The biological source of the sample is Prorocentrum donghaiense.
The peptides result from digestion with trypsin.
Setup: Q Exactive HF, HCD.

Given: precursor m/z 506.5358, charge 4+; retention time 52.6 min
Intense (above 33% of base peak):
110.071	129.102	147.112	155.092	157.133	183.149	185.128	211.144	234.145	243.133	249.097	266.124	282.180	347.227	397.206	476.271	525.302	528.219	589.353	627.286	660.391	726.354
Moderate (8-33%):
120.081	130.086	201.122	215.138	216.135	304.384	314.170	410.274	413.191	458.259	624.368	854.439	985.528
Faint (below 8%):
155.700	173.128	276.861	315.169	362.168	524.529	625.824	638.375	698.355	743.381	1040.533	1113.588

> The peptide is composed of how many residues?
18 amino acid residues.

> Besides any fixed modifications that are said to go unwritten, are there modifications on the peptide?
No modification to report.

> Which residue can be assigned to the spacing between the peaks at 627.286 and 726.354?
The distance between the peaks is 99.068, which fits the residue mass of valine (V), 99.068.

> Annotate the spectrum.
147.112: y1 +K
234.145: y2 +S
347.227: y3 +L
476.271: y4 +E
589.353: y5 +L
660.391: y6 +A
266.124: b2 +HQ
413.191: b3 +F
528.219: b4 +D
627.286: b5 +V
726.354: b6 +V
625.824: b11^2
129.102: y1-H2O
130.086: y1-NH3
216.135: y2-H2O
458.259: y4-H2O
249.097: b2-NH3
698.355: a6
157.133: internal LA-CO
173.128: internal LS-CO
183.149: internal PL-CO
185.128: internal LA
201.122: internal LS
211.144: internal PL
215.138: internal LE-CO
243.133: internal LE
282.180: internal PLA
314.170: internal DVV
362.168: internal FDV
397.206: internal PLAD
410.274: internal KPLA
110.071: Imm-H
120.081: Imm-F

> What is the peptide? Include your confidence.
HQFDVVKPLADIALELSK
Probability correct: 99%
Close rivals: none close

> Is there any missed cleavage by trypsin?
No missed cleavages.

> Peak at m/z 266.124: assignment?
The peak at m/z 266.124 is b2: the first 2 residues (HQ), charge 1+.

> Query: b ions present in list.
b2, b3, b4, b5, b6 and b11.

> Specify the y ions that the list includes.
y1, y2, y3, y4, y5 and y6.